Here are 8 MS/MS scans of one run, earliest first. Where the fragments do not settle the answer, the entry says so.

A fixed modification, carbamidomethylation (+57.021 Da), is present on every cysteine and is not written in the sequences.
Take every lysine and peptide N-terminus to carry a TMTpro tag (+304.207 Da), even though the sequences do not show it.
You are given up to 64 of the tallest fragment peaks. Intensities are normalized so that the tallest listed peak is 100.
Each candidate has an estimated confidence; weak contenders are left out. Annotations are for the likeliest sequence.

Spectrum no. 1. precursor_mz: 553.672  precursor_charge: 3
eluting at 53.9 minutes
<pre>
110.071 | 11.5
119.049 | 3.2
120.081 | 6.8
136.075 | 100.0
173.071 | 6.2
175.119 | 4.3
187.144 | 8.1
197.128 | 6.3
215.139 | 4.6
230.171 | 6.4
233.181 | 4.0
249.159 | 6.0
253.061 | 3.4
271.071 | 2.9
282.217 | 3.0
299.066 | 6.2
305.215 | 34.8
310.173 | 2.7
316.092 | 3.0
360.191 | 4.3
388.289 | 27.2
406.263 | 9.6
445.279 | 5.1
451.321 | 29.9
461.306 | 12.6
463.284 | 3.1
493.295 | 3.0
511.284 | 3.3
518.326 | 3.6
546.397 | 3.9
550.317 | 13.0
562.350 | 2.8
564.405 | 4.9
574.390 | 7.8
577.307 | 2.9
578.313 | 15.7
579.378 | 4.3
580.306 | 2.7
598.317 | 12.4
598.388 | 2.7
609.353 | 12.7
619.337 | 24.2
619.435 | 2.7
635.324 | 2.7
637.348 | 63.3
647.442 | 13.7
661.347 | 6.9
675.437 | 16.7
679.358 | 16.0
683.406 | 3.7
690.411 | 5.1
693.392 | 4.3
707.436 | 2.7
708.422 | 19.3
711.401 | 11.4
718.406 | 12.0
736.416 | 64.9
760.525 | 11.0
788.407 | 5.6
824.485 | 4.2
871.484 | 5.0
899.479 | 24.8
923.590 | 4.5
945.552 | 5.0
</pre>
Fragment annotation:
imm Y 136.08
b5 736.42
b4 637.35
tag ion 305.22
y1 451.32
b6 899.48
b4-H2O 619.34
a5 708.42
y3 647.44
b3 550.32
a4 609.35
b5-H2O 718.41
y4 760.53
b1 406.26
internal IT[-18.0106] 197.13
a6 871.48
y2 564.41
y5 923.59
internal YIT[-18.0106] 360.19
y2-H2O 546.40
b2 493.30
Candidates:
1) TSGSVYIT[-18.0106]LK (prob. 0.90)

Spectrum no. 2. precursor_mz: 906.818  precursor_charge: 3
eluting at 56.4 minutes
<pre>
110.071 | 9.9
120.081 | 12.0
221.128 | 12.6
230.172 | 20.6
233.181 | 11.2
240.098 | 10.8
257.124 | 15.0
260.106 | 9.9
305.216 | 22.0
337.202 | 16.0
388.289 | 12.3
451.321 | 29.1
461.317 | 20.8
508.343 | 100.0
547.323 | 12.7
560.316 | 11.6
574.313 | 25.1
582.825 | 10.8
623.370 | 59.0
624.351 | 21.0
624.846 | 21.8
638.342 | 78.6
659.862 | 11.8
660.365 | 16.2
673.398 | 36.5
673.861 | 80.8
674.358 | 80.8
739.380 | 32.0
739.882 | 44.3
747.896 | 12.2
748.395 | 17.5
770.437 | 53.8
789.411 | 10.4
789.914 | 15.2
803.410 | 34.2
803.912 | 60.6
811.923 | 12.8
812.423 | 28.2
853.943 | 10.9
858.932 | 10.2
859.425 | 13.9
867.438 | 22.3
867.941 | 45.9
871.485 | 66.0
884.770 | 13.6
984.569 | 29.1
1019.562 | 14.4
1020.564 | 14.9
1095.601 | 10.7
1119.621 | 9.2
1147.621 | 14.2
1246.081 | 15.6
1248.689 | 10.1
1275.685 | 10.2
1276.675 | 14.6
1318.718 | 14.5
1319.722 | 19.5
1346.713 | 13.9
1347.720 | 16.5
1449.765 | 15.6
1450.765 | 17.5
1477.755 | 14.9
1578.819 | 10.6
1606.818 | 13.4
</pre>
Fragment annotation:
y2 508.34
b9²⁺ 673.86
b9²⁺ M+1 674.36
b8²⁺ 638.34
y5 871.49
b11²⁺ M+1 803.91
y3 623.37
y4 770.44
b12²⁺ M+1 867.94
b10²⁺ M+1 739.88
b3 673.40
b11²⁺ 803.41
b10²⁺ 739.38
y6 984.57
y1 451.32
b7²⁺ 574.31
b12²⁺ 867.44
tag ion 305.22
b1 461.32
a9 M+1 1319.72
a10 M+1 1450.77
b9 M+1 1347.72
b3²⁺ 337.20
a10 1449.77
internal QQ 257.12
b10 1477.76
b6 M+1 1020.56
a9 1318.72
b6 1019.56
b7 1147.62
b9 1346.71
imm F 120.08
y7-NH3 1095.60
b12-NH3²⁺ 858.93
b8 1275.69
internal MQ 260.11
a7 1119.62
Candidates:
1) RPDFAQQQAMQQLTFDGK with an M+1 precursor (prob. 0.90)

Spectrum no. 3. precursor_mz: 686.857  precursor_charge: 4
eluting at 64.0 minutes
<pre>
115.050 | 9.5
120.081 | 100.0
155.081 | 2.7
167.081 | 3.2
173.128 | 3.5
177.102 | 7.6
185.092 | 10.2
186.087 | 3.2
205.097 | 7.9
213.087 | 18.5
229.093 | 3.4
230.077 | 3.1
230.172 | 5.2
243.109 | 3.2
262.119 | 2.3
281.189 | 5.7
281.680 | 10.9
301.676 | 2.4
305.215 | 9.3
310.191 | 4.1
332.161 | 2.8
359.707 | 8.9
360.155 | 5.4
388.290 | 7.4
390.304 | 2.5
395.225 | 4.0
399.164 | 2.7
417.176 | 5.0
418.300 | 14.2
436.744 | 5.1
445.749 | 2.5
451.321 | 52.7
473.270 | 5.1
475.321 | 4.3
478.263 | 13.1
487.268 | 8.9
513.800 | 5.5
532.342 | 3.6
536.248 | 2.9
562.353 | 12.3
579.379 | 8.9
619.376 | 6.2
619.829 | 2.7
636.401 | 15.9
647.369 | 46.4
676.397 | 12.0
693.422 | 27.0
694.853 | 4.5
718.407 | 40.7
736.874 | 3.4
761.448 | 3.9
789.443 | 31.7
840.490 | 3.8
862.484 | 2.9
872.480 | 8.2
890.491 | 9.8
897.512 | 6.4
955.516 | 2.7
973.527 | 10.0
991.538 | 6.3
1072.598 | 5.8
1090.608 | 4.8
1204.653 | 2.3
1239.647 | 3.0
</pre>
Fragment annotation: -
Candidates: not identified

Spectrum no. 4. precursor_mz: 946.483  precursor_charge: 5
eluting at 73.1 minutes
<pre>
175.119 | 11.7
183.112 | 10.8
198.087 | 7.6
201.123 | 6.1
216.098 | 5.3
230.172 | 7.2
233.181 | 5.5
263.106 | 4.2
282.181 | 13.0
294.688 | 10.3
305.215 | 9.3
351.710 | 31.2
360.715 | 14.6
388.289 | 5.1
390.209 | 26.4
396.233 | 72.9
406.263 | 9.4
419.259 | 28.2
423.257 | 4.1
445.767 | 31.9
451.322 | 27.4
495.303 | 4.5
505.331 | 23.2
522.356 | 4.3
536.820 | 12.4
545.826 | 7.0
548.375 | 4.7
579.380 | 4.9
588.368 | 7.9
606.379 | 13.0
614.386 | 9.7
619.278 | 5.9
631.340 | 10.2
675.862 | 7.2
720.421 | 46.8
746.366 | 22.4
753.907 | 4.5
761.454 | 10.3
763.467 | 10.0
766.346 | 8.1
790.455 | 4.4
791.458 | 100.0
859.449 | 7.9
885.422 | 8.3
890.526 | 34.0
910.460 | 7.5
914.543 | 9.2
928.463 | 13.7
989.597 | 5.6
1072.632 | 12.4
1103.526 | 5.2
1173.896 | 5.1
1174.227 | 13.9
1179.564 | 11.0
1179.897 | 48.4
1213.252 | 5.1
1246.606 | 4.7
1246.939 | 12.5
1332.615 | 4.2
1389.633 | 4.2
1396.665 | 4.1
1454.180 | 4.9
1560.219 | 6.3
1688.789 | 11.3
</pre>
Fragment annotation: -
Candidates: no reliable match

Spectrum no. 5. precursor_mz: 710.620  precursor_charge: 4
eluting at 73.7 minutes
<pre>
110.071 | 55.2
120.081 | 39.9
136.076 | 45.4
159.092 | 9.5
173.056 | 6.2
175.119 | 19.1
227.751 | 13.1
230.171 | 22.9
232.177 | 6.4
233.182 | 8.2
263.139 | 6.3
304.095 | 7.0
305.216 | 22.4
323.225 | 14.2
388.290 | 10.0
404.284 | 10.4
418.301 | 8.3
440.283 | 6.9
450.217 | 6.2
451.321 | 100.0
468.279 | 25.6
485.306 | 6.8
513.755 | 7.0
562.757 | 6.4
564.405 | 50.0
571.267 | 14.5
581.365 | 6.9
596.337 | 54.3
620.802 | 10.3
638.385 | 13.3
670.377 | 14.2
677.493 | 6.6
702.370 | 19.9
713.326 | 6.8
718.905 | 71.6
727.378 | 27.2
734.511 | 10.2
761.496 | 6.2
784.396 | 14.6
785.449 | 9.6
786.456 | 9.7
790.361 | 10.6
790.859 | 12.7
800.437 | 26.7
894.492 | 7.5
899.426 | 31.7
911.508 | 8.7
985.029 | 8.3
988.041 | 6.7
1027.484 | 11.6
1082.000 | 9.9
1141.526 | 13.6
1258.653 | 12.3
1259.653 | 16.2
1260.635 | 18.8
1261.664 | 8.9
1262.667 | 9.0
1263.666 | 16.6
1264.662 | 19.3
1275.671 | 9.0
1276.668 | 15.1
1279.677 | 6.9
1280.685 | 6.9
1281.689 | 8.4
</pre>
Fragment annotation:
y1 451.32
y11²⁺ 718.91
b2 596.34
y2 564.41
imm Y 136.08
b5 899.43
b3 727.38
y12²⁺ 800.44
b1 468.28
tag ion 305.22
b4 784.40
y10²⁺ 670.38
b7 1141.53
b6 1027.48
y4 734.51
internal MGD 304.10
a1 440.28
y3 677.49
internal VY 263.14
internal GD 173.06
Candidates:
1) YQMGDQNVYPGPIDNSGLLK with a sodium ion in place of a proton (+21.982 Da); the site is not settled (prob. 0.90)

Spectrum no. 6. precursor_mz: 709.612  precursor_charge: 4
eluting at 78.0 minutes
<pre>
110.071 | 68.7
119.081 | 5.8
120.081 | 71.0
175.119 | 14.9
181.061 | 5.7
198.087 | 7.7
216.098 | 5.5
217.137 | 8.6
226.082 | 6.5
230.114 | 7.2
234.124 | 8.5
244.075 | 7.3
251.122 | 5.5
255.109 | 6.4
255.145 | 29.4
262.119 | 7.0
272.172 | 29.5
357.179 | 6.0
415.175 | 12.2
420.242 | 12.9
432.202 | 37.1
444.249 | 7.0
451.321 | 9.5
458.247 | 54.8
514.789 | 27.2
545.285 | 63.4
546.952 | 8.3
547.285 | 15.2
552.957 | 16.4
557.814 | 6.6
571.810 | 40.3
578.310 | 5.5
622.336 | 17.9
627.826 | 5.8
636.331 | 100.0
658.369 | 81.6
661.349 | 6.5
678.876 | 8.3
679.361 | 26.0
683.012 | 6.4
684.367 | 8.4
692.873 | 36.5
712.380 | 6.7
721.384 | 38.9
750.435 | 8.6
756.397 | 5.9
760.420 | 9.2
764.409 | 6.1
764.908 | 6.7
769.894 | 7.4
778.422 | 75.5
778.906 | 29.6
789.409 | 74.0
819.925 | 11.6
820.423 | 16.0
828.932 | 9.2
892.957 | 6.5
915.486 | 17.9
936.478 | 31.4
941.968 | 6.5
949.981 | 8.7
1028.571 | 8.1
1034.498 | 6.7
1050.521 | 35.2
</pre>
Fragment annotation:
b9²⁺ 636.33
y5 658.37
b5 778.42
y6 789.41
imm F 120.08
imm H 110.07
y4 545.29
b6²⁺ 458.25
b8²⁺ 571.81
b11²⁺ 721.38
y3 432.20
b10²⁺ 692.87
y8 1050.52
y7 936.48
y2 272.17
y2-NH3 255.15
b7²⁺ 514.79
b4 679.36
b6 915.49
b13-NH3²⁺ 820.42
y1 175.12
b1 420.24
y3-NH3 415.18
b13-H2O²⁺ 819.93
b5-H2O 760.42
b13²⁺ 828.93
b15²⁺ 949.98
a5 750.44
internal NF-CO 234.12
b7 1028.57
internal NT-H2O 198.09
b12-NH3²⁺ 769.89
internal TQ 230.11
internal NF 262.12
b11-H2O²⁺ 712.38
b14²⁺ 892.96
b4-H2O 661.35
internal LNE 357.18
b3 578.31
internal NT 216.10
Candidates:
1) DTGTVHLNELGNTQNFMLLCPR with an M+1 precursor (prob. 0.98)

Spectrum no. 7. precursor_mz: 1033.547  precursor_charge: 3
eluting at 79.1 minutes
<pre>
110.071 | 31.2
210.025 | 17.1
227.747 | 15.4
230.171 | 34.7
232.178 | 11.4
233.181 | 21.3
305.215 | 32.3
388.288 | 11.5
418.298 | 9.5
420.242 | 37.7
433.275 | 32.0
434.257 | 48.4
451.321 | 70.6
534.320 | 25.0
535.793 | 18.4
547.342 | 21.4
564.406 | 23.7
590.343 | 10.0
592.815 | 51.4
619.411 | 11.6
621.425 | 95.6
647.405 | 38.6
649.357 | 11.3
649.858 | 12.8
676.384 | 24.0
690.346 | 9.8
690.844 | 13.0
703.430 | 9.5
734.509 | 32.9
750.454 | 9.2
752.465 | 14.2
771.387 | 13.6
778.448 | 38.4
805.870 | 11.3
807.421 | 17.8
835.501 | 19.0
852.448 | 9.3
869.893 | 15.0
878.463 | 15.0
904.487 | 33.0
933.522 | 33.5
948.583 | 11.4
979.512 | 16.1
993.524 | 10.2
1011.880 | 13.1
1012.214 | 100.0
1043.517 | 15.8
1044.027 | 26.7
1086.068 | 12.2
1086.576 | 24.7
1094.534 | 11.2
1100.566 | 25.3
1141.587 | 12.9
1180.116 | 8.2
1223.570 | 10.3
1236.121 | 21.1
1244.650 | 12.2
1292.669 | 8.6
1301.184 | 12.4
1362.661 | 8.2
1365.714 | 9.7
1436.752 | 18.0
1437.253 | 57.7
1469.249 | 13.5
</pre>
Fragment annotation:
parent-CH4SO³⁺ M+1 1012.21
y3 621.43
y1 451.32
b1 434.26
tag ion 305.22
b16²⁺ M+1 1044.03
b3 676.38
y2 564.41
b2 547.34
y5-CH4SO 835.50
b4 807.42
b16²⁺ 1043.52
b5 878.46
y4 752.47
parent-CH4SO³⁺ 1011.88
b9²⁺ M+1 690.84
y6-CH4SO 948.58
b7 1094.53
b8 1223.57
b9²⁺ 690.35
b9-NH3 1362.66
Candidates:
1) EIEMASEERPPAQALEIM[+15.9949]MGLK with an M+1 precursor (prob. 0.85)
2) EIEMASEERPPAQ[+0.9840]ALEIM[+15.9949]MGLK (prob. 0.10)

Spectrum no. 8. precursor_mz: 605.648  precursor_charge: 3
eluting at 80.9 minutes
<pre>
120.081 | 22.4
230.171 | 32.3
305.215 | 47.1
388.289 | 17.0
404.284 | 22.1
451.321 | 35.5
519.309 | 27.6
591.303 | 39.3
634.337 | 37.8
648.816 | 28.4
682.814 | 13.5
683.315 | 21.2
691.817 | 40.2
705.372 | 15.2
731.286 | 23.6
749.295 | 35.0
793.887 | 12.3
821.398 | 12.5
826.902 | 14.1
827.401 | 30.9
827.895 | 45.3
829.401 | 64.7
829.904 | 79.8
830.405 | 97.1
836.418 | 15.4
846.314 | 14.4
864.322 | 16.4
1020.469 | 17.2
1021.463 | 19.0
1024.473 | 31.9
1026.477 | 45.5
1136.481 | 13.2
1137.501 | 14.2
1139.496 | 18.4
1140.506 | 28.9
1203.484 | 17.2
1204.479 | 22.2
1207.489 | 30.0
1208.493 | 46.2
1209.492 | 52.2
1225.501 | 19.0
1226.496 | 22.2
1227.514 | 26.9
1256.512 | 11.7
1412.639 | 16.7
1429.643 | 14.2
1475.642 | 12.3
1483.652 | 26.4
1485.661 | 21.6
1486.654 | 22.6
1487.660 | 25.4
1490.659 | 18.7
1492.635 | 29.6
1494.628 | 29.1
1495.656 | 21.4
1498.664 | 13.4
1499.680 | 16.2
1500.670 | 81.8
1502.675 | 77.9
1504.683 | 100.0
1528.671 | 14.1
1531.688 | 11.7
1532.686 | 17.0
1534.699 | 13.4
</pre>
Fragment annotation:
tag ion 305.22
y7²⁺ 591.30
b3 634.34
y1 451.32
y8²⁺ 648.82
b2 519.31
imm F 120.08
b1 404.28
b5 836.42
b4 705.37
Candidates:
1) VDDAMLMFDK plus a sodium ion in place of a proton (+21.982 Da), site not determined (prob. 0.40)
2) something else (prob. 0.60)

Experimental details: Material from Homo sapiens was analysed. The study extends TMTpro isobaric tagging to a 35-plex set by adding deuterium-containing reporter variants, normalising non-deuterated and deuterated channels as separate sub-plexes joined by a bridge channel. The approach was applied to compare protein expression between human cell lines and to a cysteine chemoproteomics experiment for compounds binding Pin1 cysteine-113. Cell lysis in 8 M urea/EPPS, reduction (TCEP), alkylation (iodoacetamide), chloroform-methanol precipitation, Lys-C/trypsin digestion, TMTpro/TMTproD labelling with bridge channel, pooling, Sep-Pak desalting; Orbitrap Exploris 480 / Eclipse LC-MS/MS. Proteins were cut into peptides with trypsin. Precursors were fragmented using HCD.